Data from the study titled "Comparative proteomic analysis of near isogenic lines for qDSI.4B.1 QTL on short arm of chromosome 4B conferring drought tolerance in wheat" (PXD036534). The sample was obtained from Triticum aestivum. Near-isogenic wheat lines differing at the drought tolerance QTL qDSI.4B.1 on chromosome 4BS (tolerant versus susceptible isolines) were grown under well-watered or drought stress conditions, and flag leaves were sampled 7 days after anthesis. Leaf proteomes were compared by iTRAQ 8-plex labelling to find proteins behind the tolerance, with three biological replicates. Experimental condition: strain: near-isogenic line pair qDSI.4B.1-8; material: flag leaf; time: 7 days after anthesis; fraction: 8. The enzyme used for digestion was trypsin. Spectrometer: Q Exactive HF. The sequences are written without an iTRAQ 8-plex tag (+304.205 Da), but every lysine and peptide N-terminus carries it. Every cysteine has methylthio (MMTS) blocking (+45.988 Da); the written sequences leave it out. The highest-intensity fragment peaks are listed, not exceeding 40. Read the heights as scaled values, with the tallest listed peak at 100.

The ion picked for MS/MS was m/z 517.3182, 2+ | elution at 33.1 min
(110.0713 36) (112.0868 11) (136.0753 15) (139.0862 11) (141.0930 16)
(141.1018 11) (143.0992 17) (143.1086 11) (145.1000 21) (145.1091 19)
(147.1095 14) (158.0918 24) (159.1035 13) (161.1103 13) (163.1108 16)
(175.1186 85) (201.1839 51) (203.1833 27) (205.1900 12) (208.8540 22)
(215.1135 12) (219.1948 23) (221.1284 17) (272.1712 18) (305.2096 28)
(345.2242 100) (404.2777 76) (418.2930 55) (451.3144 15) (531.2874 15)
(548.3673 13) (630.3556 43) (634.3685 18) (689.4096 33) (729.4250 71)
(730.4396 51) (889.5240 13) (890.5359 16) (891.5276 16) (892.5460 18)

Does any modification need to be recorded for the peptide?
Negative.

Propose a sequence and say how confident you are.
1. VVADLGR [90%]

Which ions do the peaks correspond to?
112.09 (R-NH3 immonium) | 158.09 (y1-NH3) | 175.12 (y1) | 215.11 (y2-NH3) | 305.21 (intact tag) | 345.22 (y3) | 404.28 (b1) | 531.29 (y5) | 630.36 (y6) | 689.41 (b4)

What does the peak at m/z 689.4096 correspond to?
The peak at m/z 689.4096 is assigned to b4, which represents the first 4 residues (VVAD), charge 1+.

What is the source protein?
Pyridoxal phosphate homeostasis protein (CFC21_005841, A0A9R1DAG7), residues 120 to 126 (shared; other genes: 2).